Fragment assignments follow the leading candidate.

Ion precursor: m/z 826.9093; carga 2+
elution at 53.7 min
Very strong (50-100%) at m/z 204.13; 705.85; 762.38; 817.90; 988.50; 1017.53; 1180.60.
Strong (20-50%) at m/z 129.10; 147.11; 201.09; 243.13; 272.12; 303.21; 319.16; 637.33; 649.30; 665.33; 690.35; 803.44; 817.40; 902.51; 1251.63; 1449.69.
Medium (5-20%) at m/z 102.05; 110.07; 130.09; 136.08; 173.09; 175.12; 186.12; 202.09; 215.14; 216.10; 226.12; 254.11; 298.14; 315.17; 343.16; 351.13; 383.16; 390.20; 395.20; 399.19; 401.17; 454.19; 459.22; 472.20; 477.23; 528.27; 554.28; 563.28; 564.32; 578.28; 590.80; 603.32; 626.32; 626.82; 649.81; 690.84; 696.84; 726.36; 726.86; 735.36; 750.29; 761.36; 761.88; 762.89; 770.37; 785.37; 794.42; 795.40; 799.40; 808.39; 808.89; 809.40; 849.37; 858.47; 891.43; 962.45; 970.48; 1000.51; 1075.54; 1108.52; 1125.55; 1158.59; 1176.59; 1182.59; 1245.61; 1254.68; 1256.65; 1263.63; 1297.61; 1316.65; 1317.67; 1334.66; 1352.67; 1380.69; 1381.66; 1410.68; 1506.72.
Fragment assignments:
147.11,y1 +K
204.13,y2 +G
319.16,y3 +N(deam)
390.20,y4 +A
477.23,y5 +S
578.28,y6 +T
988.50,y10
1125.55,y11 +H
563.28,y11^2
1297.61,y13 +GD
649.30,y13^2
1410.68,y14 +I
705.85,y14^2
770.37,y15^2 +E
243.13,b2 +IE
528.27,b5 +IGD
665.33,b6 +H
762.38,b7 +P
891.43,b8 +E
962.45,b9 +A
1075.54,b10 +L
1176.59,b11 +T
1263.63,b12 +S
1334.66,b13 +A
1449.69,b14 +N(deam)
1506.72,b15 +G
129.10,y1-18
130.09,y1-17
186.12,y2-18
459.22,y5-18
970.48,y10-18
1108.52,y11-17
554.28,y11-18^2
696.84,y14-18^2
761.36,y15-18^2
1158.59,b11-18
1245.61,b12-18
1316.65,b13-18
215.14,a2
637.33,a6
817.90,parent-18^2
173.09,int EA-28
201.09,int EA
298.14,int PEA
102.05,immonium E
110.07,immonium H
First choice: IEIGDHPEALTSAN(deam)GK (99%)
Modified residues: deamidation on N14
Elemental formula: C70H113N19O27
Precursor error: -0.8 ppm
Explained intensity: 58%
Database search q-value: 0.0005

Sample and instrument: The sample was digested using trypsin. MS2 spectra: HCD, acquired on Orbitrap Exploris 480.